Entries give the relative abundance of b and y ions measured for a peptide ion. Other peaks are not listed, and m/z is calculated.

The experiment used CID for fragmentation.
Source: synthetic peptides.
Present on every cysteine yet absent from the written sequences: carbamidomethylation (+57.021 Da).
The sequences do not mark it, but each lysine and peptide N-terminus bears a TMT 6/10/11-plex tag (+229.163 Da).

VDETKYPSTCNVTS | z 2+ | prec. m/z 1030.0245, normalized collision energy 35
329.24:600 [b1]
444.27:1800 [b2]
573.31:700 [b3]
646.37:400 [b7^2]
674.36:300 [b4]
681.29:200 [y6]
689.88:700 [b8^2]
740.41:500 [b9^2]
743.87:200 [y11^2]
768.32:200 [y7]
820.42:1100 [b10^2]
865.37:1500 [y8]
865.91:800 [y13^2]
877.45:8398 [b11^2]
926.98:9999 [b12^2]
977.50:5800 [b13^2]
1031.61:100 [b5]
1194.68:3501 [b6]
1378.76:200 [b8]
1385.69:200 [y10]
1486.74:400 [y11]
1615.78:700 [y12]
1730.81:300 [y13]

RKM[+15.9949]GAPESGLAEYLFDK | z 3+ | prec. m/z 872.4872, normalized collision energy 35
376.28:500 [y1]
491.30:100 [y2]
622.86:100 [b7^2]
638.37:300 [y3]
750.89:100 [y11^2]
751.46:400 [y4]
786.95:200 [b11^2]
799.42:200 [y12^2]
851.47:9999 [b12^2]
914.52:300 [y5]
933.00:100 [b13^2]
989.55:300 [b14^2]
1043.56:100 [y6]
1063.08:100 [b15^2]
1114.60:100 [y7]
1120.59:800 [b16^2]
1371.74:100 [y10]

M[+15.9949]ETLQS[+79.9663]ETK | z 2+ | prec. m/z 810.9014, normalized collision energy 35
376.28:4199 [y1]
377.21:1899 [b1]
387.19:200 [y4^2]
451.22:200 [y5^2]
477.32:3899 [y2]
506.25:3601 [b2]
507.76:700 [y6^2]
558.28:500 [y7^2]
606.37:9101 [y3]
607.30:3200 [b3]
622.80:1500 [y8^2]
720.38:9999 [b4]
773.36:2800 [y4]
848.44:2900 [b5]
901.42:1100 [y5]
1014.51:1700 [y6]
1015.44:600 [b6]
1115.55:2400 [y7]
1144.48:500 [b7]
1244.60:600 [y8]
1245.53:600 [b8]

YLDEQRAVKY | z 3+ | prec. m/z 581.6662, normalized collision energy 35
393.23:600 [b1]
433.28:200 [y5^2]
497.31:9799 [y6^2]
506.32:600 [b2]
517.78:1000 [b6^2]
539.34:1300 [y2]
553.30:1100 [b7^2]
561.83:9999 [y7^2]
602.83:200 [b8^2]
619.34:200 [y8^2]
621.34:7900 [b3]
638.41:600 [y3]
675.88:800 [y9^2]
709.44:1600 [y4]
750.39:5400 [b4]
878.45:300 [b5]

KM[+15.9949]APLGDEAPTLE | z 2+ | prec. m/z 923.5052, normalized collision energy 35
459.24:3701 [y4]
530.28:600 [y5]
536.83:400 [b6^2]
587.43:1000 [b1]
594.35:7699 [b7^2]
659.32:6098 [y6]
694.39:9999 [b9^2]
734.46:600 [b2]
742.91:1800 [b10^2]
793.44:8197 [b11^2]
805.50:1500 [b3]
831.37:300 [y8]
849.98:6899 [b12^2]
902.55:400 [b4]
1015.64:1000 [b5]
1041.51:1000 [y10]
1072.66:400 [b6]
1112.55:300 [y11]
1187.69:2099 [b7]
1259.58:200 [y12]
1316.73:1300 [b8]
1387.77:6201 [b9]

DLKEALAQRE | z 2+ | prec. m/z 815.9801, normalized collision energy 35
345.20:1100 [b1]
432.22:100 [y3]
458.28:300 [b2]
503.26:300 [y4]
508.31:200 [b5^2]
564.86:200 [b6^2]
587.34:300 [y8^2]
600.37:500 [b7^2]
616.34:600 [y5]
643.89:9999 [y9^2]
664.40:1000 [b8^2]
687.38:1800 [y6]
742.45:3899 [b9^2]
944.58:1400 [b4]
1015.62:500 [b5]
1128.70:500 [b6]
1173.68:300 [y8]
1199.74:400 [b7]
1286.76:600 [y9]
1327.80:300 [b8]

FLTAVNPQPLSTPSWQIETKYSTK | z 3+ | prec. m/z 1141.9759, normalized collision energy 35
376.28:1818 [y1]
377.24:454 [b1]
490.32:909 [b2]
591.37:1363 [b3]
593.37:909 [y6^2]
657.89:454 [y7^2]
662.41:2272 [b4]
727.42:909 [y4]
761.48:3182 [b5]
778.46:1363 [y9^2]
871.50:909 [y10^2]
875.52:5906 [b6]
915.01:454 [y11^2]
963.54:2726 [y12^2]
972.57:1363 [b7]
1014.06:1363 [y13^2]
1057.58:2272 [y14^2]
1084.68:1818 [y5]
1100.63:7270 [b8]
1114.12:9999 [y15^2]
1162.65:5906 [y16^2]
1185.72:909 [y6]
1226.68:1818 [y17^2]
1275.20:9541 [y18^2]
1310.77:454 [b10]
1314.77:1363 [y7]
1332.23:2726 [y19^2]
1349.25:909 [b20^2]
1381.76:2272 [y20^2]
1397.80:1818 [b11]
1417.28:909 [y21^2]
1427.85:1363 [y8]
1430.79:1363 [b21^2]
1467.80:1363 [y22^2]
1498.85:909 [b12]
1524.34:909 [y23^2]
1524.83:1363 [b23^2]
1555.91:454 [y9]
1595.90:454 [b13]
1926.07:2272 [y12]